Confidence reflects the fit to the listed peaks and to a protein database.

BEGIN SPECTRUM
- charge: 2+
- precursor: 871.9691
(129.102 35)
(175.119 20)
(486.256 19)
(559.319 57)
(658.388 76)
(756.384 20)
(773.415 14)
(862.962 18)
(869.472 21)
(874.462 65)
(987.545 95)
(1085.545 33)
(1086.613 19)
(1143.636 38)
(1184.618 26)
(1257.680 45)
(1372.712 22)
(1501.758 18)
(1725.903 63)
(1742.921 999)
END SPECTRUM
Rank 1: KLEDNGVITDVPVTSR (confidence 0.99)
Modifications: none
Calculated monoisotopic mass: 1741.9210 Da
Explained intensity: 94%
Bond coverage: 11 of 15
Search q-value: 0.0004
Observed mass: 1741.924 Da
Residues whose order the peaks leave open: K1-L2, P12-S15
Identified fragments:
- prec+, 1742.92
- y(9)+, 987.55
- y(6)+, 658.39
- y(8)+, 874.46
- y(5)+, 559.32
- y(12)+, 1257.68
- y(11)+, 1143.64
- b(10)+, 1085.55
- b(11)+, 1184.62
- y(13)+, 1372.71
- b(8)+, 869.47
- b(7)+, 756.38
- y(1)+, 175.12
- y(10)+, 1086.61
- b(4)+, 486.26
- prec-H2O++, 862.96
- y(14)+, 1501.76
- y(7)+, 773.42

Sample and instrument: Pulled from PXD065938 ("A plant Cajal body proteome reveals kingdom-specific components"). The sample was obtained from Nicotiana benthamiana. Conditions of this sample: material: leaf nuclear fractions and isolated Cajal bodies; extract: fluorescence-activated sorted nuclei and particles, crosslink reversed; method: label-free, Orbitrap Exploris 480, top20 HCD; pooled peak list. Digestion: trypsin. The software merged each recognised isotope cluster into one peak at charge 1.